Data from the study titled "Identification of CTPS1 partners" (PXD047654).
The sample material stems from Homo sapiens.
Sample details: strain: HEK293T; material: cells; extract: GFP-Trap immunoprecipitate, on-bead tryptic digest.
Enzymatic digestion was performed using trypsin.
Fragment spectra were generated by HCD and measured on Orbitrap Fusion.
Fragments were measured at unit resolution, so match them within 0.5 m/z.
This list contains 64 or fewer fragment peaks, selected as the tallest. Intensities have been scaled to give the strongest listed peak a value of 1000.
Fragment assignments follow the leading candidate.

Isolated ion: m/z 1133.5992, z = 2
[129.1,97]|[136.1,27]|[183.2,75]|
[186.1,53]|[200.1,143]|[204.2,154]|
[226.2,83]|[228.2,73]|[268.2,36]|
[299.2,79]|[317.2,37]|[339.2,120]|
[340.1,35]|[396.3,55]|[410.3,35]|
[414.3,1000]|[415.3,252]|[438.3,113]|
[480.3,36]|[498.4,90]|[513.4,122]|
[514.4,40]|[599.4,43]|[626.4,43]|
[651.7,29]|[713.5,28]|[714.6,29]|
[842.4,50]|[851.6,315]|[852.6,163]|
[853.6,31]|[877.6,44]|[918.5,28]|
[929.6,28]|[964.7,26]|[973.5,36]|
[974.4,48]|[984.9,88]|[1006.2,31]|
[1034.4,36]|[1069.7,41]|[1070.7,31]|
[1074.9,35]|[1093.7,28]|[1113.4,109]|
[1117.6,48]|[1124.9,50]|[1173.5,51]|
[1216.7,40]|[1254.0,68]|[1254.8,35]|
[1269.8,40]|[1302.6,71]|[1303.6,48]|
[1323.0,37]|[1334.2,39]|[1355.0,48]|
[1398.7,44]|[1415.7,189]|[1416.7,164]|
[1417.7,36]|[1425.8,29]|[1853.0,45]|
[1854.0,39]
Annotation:
y4 414.3
y8 851.6
y4 isotope 415.3
b13 1415.7
b13 isotope 1416.7
y8 isotope 852.6
y2 204.2
b2 200.1
y5 513.4
y1-H2O 129.1
b5 498.4
y18^2 984.9
b3 299.2
b2-NH3 183.2
b12 1302.6
y4-H2O 396.3
y2-H2O 186.1
b11 1173.5
b8 842.4
b12 isotope 1303.6
b17 1853.0
b13-NH3 1398.7
b6 599.4
y6 626.4
y5 isotope 514.4
b17 isotope 1854.0
y3 317.2
b5-H2O 480.3
b4-NH3 410.3
b9 929.6
y10 1093.7
b7 713.5
y9 964.7
Sequence: AQVKATNESEDEIPQLVPIGK, probability 99%
Mods: none; Chemical formula: C98H164N26O35; Theoretical neutral mass: 2265.1852 Da; Precursor error: -0.6 ppm; Intensity explained: 72%; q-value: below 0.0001; Neutral mass: 2265.184 Da